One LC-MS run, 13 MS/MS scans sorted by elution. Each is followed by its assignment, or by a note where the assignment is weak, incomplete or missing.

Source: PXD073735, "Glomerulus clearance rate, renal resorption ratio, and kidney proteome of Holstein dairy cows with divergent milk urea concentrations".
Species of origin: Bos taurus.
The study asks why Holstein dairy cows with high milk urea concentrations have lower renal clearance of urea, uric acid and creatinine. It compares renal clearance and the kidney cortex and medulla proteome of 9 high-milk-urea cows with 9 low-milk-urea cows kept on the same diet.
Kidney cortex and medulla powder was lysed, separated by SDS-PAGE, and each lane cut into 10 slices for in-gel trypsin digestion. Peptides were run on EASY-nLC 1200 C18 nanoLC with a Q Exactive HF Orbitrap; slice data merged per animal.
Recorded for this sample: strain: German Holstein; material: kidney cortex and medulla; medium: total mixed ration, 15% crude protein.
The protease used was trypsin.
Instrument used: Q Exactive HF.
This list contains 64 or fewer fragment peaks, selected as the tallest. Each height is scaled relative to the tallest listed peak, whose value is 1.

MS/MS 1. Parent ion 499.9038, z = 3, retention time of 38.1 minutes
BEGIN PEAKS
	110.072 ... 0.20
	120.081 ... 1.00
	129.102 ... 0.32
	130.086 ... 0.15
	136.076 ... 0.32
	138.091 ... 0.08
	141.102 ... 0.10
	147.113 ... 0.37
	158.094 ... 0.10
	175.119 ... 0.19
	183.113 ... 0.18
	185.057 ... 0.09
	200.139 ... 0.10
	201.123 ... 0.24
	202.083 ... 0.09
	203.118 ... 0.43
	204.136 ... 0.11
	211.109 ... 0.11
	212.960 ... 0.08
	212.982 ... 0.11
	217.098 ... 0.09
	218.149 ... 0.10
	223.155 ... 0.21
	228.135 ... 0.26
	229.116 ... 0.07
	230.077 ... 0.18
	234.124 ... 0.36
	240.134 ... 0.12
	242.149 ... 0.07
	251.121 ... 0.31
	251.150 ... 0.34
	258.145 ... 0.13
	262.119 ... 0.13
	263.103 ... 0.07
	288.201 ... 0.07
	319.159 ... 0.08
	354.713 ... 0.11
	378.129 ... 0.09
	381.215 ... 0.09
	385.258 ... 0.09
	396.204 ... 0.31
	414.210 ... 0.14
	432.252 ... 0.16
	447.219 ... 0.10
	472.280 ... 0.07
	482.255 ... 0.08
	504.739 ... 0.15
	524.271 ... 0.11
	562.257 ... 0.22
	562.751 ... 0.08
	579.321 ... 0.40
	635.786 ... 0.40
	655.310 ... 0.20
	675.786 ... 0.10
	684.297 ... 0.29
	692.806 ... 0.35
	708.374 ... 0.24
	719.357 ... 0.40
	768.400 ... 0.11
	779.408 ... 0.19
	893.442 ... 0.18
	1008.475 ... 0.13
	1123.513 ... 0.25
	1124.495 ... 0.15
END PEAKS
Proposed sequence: INFDDNAEFRQ[Deamidated]K
Match probability: 90%
Intensity explained: 53%
Interpreted peaks: 120.081 [imm(F)], 635.786 [y10(2+)], 579.321 [y4], 147.113 [y1], 234.124 [internal NF-CO], 692.806 [y11(2+)], 129.102 [y1-H2O], 684.297 [y11-NH3(2+)], 228.135 [b2], 1123.513 [y9], 708.374 [y5], 562.257 [y9(2+)], 779.408 [y6], 893.442 [y7], 230.077 [internal DN], 432.252 [y3], 130.086 [y1-NH3], 504.739 [y8(2+)], 262.119 [internal NF], 258.145 [y2-H2O], 1008.475 [y8], 211.109 [b2-NH3], 200.139 [a2], 447.219 [y7(2+)], 202.083 [internal DN-CO], 378.129 [internal FDD], 263.103 [internal FD]

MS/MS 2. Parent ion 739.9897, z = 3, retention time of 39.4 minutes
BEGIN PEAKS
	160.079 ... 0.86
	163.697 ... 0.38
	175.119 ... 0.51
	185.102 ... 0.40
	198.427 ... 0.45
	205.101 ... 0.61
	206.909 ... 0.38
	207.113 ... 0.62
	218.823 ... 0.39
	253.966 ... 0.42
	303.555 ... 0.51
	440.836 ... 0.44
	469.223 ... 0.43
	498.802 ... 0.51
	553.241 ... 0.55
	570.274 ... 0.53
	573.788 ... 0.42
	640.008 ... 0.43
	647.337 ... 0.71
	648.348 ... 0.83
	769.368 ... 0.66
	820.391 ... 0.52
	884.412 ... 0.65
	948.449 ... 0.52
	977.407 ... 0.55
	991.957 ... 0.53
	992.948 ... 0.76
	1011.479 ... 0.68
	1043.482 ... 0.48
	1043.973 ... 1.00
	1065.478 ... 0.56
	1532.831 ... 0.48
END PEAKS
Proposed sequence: MTDTERDQIDQDAQTFM[Oxidation]R with an M+1 precursor
Match probability: 90%
Intensity explained: 35%
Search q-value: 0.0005
Protein's organism: Bos taurus
Interpreted peaks: 992.948 [y16(2+)], 769.368 [y6], 884.412 [y7], 205.101 [a2], 553.241 [y4-NH3], 977.407 [b8], 570.274 [y4], 820.391 [y13(2+)], 175.119 [y1], 1043.482 [y17(2+)], 469.223 [y3]

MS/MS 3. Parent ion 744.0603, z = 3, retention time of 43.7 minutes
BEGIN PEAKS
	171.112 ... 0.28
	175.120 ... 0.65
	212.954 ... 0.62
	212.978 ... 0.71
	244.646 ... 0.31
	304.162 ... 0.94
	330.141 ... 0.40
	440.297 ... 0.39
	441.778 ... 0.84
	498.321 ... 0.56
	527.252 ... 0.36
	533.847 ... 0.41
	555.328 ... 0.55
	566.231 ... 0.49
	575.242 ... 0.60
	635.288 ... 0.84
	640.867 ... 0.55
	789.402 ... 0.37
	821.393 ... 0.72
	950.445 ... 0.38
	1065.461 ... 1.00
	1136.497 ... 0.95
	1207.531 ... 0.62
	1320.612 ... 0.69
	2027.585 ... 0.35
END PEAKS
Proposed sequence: RIVAN[Deamidated]GKGILAADESVGTMGNR
Match probability: 90%
Intensity explained: 52%
Protein's organism: Bos taurus
Interpreted peaks: 1065.461 [y10], 1136.497 [y11], 635.288 [y6], 821.393 [y8], 1320.612 [y13], 175.120 [y1], 1207.531 [y12], 640.867 [b13(2+)], 555.328 [b5], 440.297 [b4], 950.445 [y9], 171.112 [internal VA]

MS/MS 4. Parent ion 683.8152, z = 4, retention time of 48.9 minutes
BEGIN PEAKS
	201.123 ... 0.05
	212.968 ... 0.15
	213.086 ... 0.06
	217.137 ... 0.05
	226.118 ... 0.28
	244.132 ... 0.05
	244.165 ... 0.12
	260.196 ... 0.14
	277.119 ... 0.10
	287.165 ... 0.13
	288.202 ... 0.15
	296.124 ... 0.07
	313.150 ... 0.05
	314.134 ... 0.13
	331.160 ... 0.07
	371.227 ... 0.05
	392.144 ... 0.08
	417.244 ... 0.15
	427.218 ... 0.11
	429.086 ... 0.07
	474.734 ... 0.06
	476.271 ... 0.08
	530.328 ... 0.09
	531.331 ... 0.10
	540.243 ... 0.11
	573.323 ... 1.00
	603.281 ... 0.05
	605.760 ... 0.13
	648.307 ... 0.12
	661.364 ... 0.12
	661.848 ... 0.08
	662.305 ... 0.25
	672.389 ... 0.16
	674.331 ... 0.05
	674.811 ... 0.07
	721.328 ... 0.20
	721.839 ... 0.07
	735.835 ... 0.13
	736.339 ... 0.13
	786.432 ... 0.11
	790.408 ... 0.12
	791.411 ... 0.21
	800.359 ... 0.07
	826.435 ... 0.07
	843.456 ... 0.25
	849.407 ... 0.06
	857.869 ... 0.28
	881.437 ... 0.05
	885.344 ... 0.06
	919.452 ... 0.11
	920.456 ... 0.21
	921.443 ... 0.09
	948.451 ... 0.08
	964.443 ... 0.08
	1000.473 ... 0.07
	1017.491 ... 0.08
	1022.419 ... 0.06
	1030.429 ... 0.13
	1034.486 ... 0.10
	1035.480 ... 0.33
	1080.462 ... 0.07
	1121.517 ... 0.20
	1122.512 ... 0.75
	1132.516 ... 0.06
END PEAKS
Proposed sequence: YRDSAQKDDMIFEDC[Propionamide]GNVPSELK with an M+1 precursor
Match probability: 99%
Intensity explained: 49%
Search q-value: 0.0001
Protein's organism: Bos taurus
Interpreted peaks: 573.323 [y5], 857.869 [b14(2+)], 662.305 [b11(2+)], 843.456 [y8], 721.328 [b6], 672.389 [y6], 260.196 [y2], 1030.429 [b17(2+)], 736.339 [b12(2+)+i], 735.835 [b12(2+)], 287.165 [y5(2+)], 314.134 [internal PSE], 605.760 [b10(2+)], 540.243 [b9(2+)], 786.432 [y7], 427.218 [internal PSEL], 277.119 [internal FE], 476.271 [y4], 392.144 [internal FED], 1017.491 [y9], 964.443 [b8], 296.124 [internal PSE-H2O], 800.359 [b13(2+)], 826.435 [y8-NH3], 1000.473 [y9-NH3], 849.407 [b7], 1132.516 [y10], 371.227 [y3-H2O]

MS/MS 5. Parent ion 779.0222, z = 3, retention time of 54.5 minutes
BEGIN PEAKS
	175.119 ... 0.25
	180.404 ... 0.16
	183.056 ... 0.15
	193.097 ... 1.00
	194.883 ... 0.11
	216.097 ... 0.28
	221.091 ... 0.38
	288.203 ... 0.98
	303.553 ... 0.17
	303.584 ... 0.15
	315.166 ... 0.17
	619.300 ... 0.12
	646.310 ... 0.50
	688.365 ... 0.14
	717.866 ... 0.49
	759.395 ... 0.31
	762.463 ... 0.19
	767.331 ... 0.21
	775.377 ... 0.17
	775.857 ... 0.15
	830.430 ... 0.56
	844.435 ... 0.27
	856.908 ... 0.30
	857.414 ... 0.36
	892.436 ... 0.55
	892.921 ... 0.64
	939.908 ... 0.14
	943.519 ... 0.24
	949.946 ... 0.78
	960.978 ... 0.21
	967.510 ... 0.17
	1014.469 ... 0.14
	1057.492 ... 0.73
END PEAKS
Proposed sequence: GYSQDAYDGRDYIALNEDLR with an M+1 precursor
Match probability: 85%
Other contenders: GYSQ[Deamidated]DAYDGRDYIALNEDLR (confidence 15%)
Intensity explained: 71%
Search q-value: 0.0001
Interpreted peaks for the leading candidate: 193.097 [a2], 288.203 [y2], 949.946 [y16(2+)], 1057.492 [y18(2+)], 830.430 [y7], 892.436 [y15(2+)], 646.310 [y5], 717.866 [y12(2+)], 221.091 [b2], 857.414 [y14(2+)+i], 759.395 [y6], 856.908 [y14(2+)], 216.097 [internal SQ], 175.119 [y1], 943.519 [y8], 775.377 [y13(2+)]

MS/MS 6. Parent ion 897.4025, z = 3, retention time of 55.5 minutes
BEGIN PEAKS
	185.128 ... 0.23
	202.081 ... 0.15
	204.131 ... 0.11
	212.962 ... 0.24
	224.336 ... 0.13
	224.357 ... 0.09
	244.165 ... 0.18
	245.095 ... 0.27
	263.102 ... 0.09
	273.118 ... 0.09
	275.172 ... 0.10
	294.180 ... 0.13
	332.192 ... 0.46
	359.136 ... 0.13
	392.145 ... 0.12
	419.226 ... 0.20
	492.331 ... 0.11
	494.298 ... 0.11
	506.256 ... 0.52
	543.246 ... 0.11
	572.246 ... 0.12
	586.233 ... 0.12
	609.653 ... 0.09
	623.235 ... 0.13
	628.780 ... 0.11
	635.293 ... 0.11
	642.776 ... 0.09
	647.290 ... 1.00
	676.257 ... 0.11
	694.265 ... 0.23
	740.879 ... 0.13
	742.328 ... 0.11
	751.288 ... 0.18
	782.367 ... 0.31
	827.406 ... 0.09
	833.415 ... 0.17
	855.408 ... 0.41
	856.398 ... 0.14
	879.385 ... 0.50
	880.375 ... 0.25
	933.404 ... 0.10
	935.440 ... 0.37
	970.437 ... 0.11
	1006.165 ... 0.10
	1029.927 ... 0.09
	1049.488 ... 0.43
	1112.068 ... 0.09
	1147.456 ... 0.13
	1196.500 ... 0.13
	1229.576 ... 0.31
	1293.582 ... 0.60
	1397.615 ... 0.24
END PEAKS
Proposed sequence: ALENDPDC[Trioxidation]KHLIPM[Oxidation]NPNDDSLFK
Match probability: 30%
Interpreted peaks: 647.290 [y11(2+)], 1293.582 [y11], 1049.488 [y9], 935.440 [y8], 1229.576 [y11-CH4SO], 1397.615 [b12], 185.128 [b2], 359.136 [internal PM[Oxidation]N], 294.180 [y2], 586.233 [b10(2+)], 494.298 [y4], 492.331 [internal KHLI], 543.246 [b5], 642.776 [b11(2+)]

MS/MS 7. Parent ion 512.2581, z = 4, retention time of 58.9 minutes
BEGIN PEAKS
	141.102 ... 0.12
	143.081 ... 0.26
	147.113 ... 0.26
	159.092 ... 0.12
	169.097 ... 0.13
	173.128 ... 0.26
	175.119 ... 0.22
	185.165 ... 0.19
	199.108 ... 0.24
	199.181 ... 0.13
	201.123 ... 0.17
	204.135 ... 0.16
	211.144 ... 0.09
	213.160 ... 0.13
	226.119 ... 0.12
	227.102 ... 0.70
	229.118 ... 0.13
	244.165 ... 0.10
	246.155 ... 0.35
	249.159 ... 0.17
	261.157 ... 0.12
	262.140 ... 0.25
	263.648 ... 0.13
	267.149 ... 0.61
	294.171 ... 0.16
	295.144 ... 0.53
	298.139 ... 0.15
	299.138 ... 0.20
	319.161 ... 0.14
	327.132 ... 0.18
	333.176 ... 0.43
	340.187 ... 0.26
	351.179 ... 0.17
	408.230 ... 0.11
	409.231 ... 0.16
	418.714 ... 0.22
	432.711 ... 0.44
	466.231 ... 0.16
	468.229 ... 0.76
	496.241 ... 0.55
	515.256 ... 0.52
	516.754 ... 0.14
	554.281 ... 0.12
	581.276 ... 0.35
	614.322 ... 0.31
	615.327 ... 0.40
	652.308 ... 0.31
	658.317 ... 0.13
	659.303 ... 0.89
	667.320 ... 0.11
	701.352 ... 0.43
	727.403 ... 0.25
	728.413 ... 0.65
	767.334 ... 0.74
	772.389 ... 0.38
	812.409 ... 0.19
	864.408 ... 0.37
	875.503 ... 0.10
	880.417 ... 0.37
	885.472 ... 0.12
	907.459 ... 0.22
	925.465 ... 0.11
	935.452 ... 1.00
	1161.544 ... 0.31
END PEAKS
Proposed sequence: RHPYFYAPELLYYAN[Deamidated]K
Match probability: 98%
Intensity explained: 42%
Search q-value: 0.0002
Protein's organism: Bos taurus
Interpreted peaks: 935.452 [b7], 659.303 [y5], 468.229 [b7(2+)], 496.241 [y4], 432.711 [b6(2+)], 701.352 [b5], 333.176 [y3], 772.389 [y6], 864.408 [b6], 581.276 [b9(2+)], 1161.544 [b9], 147.113 [y1], 340.187 [internal PEL], 262.140 [y2], 907.459 [a7], 351.179 [b5(2+)], 294.171 [b2], 298.139 [internal APE], 516.754 [b8(2+)], 554.281 [b4], 885.472 [y7]

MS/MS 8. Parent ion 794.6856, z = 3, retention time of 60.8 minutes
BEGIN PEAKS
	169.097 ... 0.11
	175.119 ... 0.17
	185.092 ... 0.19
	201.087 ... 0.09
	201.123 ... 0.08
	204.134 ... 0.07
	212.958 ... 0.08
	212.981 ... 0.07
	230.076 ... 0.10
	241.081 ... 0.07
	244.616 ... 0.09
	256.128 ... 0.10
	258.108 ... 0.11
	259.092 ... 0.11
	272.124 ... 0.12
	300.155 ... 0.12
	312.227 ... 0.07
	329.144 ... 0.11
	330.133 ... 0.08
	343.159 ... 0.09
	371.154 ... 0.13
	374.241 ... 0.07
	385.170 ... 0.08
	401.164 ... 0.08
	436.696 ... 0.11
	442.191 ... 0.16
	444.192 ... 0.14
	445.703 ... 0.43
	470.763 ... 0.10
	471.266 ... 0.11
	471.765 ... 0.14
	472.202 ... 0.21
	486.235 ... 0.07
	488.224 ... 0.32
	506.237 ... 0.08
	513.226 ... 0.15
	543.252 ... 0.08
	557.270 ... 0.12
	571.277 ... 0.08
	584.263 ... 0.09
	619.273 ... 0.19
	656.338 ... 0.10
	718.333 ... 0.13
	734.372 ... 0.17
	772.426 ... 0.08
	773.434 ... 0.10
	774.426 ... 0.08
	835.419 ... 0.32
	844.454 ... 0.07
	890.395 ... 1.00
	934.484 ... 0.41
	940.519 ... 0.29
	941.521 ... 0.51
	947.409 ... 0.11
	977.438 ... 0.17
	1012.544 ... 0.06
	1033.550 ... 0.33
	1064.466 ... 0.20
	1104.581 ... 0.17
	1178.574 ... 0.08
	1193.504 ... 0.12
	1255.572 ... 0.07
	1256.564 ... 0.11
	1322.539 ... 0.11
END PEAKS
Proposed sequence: AAEEAFVNDIEESSPGTEW[Oxidation]ER
Match probability: 70%
Interpreted peaks: 890.395 [y7], 445.703 [y7(2+)], 488.224 [y3-H2O], 472.202 [b5], 1064.466 [y9], 619.273 [b6], 175.119 [y1], 977.438 [y8], 718.333 [b7], 272.124 [b3], 1193.504 [y10], 1322.539 [y11], 436.696 [y7-H2O(2+)], 947.409 [b9], 329.144 [internal VND], 256.128 [internal PGT], 343.159 [internal NDI], 244.616 [y3-H2O(2+)], 506.237 [y3], 385.170 [internal PGTE], 401.164 [b4]

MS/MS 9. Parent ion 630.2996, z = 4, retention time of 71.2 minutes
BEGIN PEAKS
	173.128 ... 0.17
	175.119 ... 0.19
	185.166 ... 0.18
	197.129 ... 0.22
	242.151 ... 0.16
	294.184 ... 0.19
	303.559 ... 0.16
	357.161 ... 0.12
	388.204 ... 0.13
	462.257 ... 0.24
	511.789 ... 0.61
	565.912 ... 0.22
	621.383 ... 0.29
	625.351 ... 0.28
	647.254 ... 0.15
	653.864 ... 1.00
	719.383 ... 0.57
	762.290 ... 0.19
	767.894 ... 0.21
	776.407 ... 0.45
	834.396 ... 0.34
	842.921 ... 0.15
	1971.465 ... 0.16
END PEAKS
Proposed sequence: EYKDEDWNMGNIVYTLTNRR with an M+1 precursor
Match probability: 90%
Intensity explained: 58%
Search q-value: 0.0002
Interpreted peaks: 653.864 [y11(2+)], 511.789 [y8(2+)], 719.383 [y12(2+)], 776.407 [y13(2+)], 625.351 [y10(2+)], 462.257 [y7(2+)], 767.894 [y13-NH3(2+)], 175.119 [y1], 762.290 [b6-H2O]

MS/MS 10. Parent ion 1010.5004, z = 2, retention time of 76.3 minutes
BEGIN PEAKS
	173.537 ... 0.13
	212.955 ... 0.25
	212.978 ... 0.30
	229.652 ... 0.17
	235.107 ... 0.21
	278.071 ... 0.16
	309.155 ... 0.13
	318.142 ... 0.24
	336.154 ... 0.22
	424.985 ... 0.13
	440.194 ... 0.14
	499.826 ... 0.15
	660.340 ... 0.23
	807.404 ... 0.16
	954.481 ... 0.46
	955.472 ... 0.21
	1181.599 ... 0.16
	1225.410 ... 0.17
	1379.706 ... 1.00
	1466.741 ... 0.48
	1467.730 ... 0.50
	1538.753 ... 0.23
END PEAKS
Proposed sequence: SFTFASPTQVFFNSANVR
Match probability: 90%
Intensity explained: 54%
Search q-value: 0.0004
Protein's organism: Bos taurus
Termini: one end was not made by the enzyme
Interpreted peaks: 1379.706 [y12], 1466.741 [y13], 954.481 [y8], 318.142 [b3-H2O], 660.340 [y6], 336.154 [b3], 235.107 [b2], 1181.599 [y10], 807.404 [y7]

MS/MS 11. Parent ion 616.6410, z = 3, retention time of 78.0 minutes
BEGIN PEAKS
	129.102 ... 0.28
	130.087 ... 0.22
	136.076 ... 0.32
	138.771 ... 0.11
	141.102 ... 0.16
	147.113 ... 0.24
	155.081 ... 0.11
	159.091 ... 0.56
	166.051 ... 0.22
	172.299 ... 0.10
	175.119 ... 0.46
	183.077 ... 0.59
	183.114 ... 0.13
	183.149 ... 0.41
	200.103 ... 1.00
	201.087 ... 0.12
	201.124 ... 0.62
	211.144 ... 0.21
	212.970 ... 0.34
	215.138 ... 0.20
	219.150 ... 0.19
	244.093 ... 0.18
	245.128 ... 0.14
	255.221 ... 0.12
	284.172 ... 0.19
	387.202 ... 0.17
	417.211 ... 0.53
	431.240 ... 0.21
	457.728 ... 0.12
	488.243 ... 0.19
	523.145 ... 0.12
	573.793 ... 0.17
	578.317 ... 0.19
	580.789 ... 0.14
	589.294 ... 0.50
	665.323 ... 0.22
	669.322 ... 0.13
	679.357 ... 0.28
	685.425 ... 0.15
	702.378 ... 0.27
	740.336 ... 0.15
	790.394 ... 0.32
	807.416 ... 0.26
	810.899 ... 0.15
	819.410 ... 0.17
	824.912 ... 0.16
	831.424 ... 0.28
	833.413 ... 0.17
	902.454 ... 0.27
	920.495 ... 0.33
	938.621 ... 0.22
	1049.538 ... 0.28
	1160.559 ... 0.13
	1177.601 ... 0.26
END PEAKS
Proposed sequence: AQVDAWQQ[Deamidated]LQTFFHK
Match probability: 95%
Intensity explained: 40%
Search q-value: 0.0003
Protein's organism: Bos taurus
Interpreted peaks: 200.103 [b2], 183.077 [b2-NH3], 159.091 [imm(W)], 920.495 [y7], 790.394 [y6-NH3], 679.357 [y5], 1049.538 [y8], 129.102 [y1-H2O], 1177.601 [y9], 807.416 [y6], 147.113 [y1], 130.087 [y1-NH3], 431.240 [y3], 284.172 [y2], 578.317 [y4], 824.912 [y13(2+)], 580.789 [y9-NH3(2+)]

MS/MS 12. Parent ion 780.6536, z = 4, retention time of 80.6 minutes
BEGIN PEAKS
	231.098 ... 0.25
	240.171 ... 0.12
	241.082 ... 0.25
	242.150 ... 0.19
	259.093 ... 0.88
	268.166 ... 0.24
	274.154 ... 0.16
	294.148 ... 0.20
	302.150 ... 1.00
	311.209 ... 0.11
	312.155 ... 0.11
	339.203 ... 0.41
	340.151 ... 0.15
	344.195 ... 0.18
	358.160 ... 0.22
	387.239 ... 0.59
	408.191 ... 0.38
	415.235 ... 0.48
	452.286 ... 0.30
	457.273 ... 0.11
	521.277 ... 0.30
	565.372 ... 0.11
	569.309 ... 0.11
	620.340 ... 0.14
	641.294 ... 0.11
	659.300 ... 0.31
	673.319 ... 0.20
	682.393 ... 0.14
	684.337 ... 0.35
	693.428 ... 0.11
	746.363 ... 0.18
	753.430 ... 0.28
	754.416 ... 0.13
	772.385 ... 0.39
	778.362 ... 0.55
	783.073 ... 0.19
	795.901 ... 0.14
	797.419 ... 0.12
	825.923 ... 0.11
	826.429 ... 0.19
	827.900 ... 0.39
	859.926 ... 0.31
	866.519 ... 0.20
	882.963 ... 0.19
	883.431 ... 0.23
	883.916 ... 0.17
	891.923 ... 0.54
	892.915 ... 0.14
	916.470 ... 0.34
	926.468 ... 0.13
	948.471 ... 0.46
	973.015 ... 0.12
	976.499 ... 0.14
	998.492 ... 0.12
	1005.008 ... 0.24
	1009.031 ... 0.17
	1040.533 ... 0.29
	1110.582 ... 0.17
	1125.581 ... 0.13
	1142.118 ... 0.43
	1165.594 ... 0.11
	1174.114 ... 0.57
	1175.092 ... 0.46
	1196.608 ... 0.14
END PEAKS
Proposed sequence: EEVPGFIPGLAILQVGNRDDSNLYINM[Oxidation]K with an M+1 precursor
Match probability: 99%
Intensity explained: 73%
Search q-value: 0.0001
Protein's organism: Bos taurus
Interpreted peaks: 302.150 [internal PGF], 259.093 [b2], 1174.114 [y21(2+)], 778.362 [y13(2+)], 891.923 [y15(2+)], 415.235 [internal PGFI], 948.471 [y16(2+)], 339.203 [internal PGLA], 772.385 [b7], 827.900 [y14(2+)], 408.191 [y3], 684.337 [y5], 916.470 [y16-CH4SO(2+)], 659.300 [b6], 859.926 [y15-CH4SO(2+)], 452.286 [internal PGLAI], 521.277 [y4], 1040.533 [y18(2+)], 231.098 [a2], 241.082 [b2-H2O], 1005.008 [y17(2+)], 268.166 [internal IPG], 358.160 [b3], 294.148 [y2], 242.150 [internal LQ], 783.073 [y21(3+)], 746.363 [y13-CH4SO(2+)], 344.195 [y3-CH4SO], 1110.582 [b11], 340.151 [b3-H2O], 795.901 [y14-CH4SO(2+)], 620.340 [y5-CH4SO], 1125.581 [y20(2+)], 926.468 [b9], 797.419 [y6], 998.492 [y8], 973.015 [y17-CH4SO(2+)], 457.273 [y4-CH4SO], 565.372 [internal PGLAIL], 569.309 [internal PGFIPG], 641.294 [b6-H2O], 1165.594 [y21-NH3(2+)]

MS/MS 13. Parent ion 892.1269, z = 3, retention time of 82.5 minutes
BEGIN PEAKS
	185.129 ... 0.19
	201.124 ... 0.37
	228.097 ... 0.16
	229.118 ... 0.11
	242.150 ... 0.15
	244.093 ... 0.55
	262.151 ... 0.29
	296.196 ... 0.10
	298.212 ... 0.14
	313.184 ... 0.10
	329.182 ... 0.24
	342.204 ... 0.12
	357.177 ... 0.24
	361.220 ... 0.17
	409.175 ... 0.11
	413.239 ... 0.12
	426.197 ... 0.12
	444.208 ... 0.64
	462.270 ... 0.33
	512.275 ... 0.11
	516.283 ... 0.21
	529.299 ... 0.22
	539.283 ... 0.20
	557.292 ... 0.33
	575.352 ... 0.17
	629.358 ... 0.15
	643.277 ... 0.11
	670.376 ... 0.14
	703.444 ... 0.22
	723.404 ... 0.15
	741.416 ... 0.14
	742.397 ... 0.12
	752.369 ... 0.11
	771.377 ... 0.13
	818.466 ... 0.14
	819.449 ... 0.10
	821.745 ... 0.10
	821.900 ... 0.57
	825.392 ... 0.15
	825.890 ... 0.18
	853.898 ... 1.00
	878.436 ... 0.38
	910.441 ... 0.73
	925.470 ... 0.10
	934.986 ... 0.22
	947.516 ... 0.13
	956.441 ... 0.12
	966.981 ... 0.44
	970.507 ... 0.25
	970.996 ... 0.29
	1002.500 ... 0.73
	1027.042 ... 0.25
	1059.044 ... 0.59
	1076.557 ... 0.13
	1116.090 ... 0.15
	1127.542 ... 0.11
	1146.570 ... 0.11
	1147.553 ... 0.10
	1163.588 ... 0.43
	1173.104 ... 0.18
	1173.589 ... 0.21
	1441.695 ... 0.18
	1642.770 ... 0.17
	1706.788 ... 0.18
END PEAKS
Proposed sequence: none found